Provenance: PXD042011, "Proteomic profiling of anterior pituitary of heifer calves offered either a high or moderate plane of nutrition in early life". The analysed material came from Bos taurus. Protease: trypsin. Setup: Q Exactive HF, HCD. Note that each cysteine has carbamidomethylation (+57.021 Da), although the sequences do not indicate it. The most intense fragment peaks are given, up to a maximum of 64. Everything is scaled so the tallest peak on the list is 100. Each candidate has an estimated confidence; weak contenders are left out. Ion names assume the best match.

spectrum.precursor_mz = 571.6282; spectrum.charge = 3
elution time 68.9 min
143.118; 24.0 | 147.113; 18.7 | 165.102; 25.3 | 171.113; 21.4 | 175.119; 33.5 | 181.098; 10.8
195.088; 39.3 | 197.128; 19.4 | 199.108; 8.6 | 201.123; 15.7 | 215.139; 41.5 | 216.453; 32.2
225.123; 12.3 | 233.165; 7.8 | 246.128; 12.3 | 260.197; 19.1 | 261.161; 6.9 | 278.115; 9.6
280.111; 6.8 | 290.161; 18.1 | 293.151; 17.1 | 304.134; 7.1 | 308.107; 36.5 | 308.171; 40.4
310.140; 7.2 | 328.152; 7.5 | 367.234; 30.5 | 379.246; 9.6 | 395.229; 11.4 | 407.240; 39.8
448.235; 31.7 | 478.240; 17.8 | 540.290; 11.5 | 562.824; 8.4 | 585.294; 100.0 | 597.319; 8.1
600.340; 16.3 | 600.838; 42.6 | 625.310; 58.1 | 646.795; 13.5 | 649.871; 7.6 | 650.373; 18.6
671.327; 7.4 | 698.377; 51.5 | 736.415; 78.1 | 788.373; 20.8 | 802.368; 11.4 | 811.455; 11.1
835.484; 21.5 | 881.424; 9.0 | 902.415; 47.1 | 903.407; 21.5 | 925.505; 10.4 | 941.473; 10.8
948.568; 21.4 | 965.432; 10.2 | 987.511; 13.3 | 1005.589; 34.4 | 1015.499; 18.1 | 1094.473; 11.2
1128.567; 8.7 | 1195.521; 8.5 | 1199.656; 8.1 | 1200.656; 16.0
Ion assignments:
175.119: y1+
293.151: y4++
448.235: y3+
478.240: b4+
585.294: y4+
597.319: a5+
625.310: b5+
698.377: y5+
788.373: b6+
811.455: y6+
902.415: b7+
925.505: y7+
987.511: a8+
1015.499: b8+
Potential peptides: {"RYSAFYNLLHCLR": "99%"}
Modifications: only the fixed ones
Chemical formula: C78H117N23O19S
Calculated mass: 1711.8617 Da
Precursor error: +0.6 ppm
Bond coverage: 8 of 12
Measured neutral mass: 1711.863 Da
Cleavage: one end was not made by the enzyme
Stretches of unproven order: R1-A4, C11-L12